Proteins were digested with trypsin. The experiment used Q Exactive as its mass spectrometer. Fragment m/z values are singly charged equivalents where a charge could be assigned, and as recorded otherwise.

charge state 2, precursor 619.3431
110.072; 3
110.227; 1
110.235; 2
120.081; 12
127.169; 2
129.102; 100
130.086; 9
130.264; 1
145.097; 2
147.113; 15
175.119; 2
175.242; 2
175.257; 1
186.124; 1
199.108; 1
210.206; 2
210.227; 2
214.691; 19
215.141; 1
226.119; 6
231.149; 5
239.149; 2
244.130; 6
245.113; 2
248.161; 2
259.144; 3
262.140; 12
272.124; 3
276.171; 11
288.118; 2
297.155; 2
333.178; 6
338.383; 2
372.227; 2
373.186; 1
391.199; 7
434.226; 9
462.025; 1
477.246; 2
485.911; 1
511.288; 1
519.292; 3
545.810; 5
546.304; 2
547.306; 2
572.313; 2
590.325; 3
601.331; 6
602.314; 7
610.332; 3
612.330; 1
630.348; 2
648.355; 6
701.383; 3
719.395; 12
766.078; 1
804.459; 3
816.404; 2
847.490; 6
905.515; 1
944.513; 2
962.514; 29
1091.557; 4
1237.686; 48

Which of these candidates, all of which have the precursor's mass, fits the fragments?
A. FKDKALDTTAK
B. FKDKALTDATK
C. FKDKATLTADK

(C)
Matches among the b and y ions: 11 for A, 14 for B and 16 for C.

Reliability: 0.99
Annotation: {"120.081": "imm. F", "129.102": "y1-H2O", "130.086": "y1-NH3", "147.113": "y1", "215.141": "internal TL", "244.130": "y2-H2O", "245.113": "y2-NH3", "259.144": "b2-NH3", "262.140": "y2", "276.171": "b2", "288.118": "internal TAD", "333.178": "y3", "372.227": "internal KDK", "373.186": "b3-H2O", "391.199": "b3", "434.226": "y4", "519.292": "b4", "545.810": "y10++", "547.306": "y5", "572.313": "b5-H2O", "590.325": "b5", "610.332": "precursor-H2O++", "630.348": "y6-H2O", "648.355": "y6", "701.383": "y7-H2O", "719.395": "y7", "804.459": "b7", "847.490": "y8", "905.515": "b8", "944.513": "y9-H2O", "962.514": "y9", "1237.686": "precursor"}